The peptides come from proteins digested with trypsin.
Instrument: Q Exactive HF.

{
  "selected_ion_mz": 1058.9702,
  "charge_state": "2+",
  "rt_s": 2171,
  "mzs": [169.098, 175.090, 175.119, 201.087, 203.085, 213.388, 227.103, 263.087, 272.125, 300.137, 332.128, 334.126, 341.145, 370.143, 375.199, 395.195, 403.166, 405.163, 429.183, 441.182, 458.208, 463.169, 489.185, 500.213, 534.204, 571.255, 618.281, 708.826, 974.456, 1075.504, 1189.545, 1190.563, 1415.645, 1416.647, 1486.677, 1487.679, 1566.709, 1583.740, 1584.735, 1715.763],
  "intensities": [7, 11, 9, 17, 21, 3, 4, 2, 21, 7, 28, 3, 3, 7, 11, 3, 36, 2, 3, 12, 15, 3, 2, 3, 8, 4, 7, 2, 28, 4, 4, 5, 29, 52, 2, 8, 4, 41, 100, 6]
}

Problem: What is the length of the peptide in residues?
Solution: 21 amino acid residues.

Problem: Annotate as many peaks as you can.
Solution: 169.10 internal PA, 175.09 a2, 175.12 y1, 201.09 internal AE, 203.09 b2, 227.10 internal PE, 272.13 internal AEA, 300.14 internal AMP, 332.13 b3, 341.15 internal PEN, 375.20 y3, 395.20 internal PAPE, 403.17 b4, 429.18 internal EAMP, 534.20 b5, 618.28 y6, 974.46 y10, 1075.50 y11, 1189.55 y12, 1415.65 y14, 1486.68 y15, 1566.71 y16-NH3, 1583.74 y16

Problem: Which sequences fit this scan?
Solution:
  MAEAMPAPENTPSTAGADAER (secure, 99%)

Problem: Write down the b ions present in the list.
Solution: b2, b3, b4 and b5.

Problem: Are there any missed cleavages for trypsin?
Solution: It has none.